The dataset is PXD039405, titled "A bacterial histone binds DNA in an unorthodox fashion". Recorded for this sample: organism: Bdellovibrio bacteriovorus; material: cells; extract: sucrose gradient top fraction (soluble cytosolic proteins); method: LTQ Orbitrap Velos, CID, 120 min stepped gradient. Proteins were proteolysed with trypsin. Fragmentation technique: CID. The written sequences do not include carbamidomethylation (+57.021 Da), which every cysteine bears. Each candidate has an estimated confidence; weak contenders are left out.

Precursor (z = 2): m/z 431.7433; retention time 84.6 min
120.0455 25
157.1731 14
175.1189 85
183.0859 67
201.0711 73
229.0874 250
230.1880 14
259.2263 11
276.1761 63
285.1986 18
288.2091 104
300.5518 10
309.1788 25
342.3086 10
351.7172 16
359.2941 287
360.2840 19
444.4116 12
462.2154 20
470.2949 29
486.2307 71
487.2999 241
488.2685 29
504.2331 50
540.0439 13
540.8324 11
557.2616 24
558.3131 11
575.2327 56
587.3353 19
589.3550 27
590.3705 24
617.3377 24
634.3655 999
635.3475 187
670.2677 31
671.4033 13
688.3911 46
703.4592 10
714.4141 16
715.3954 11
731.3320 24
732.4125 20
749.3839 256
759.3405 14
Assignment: IDFQAIR
Certainty: very high
Mods: none
Chemical formula: C39H63N11O11
Calculated mass: 861.4709 Da
Precursor neutral mass: 861.472 Da
Residues whose order the peaks leave open: none
Peaks accounted for:
175.1189	y1
288.2091	y2
309.1788	y5-NH3²⁺
486.2307	b4-H2O
487.2999	y4
504.2331	b4
557.2616	b5-H2O
617.3377	y5-NH3
634.3655	y5
688.3911	b6
749.3839	y6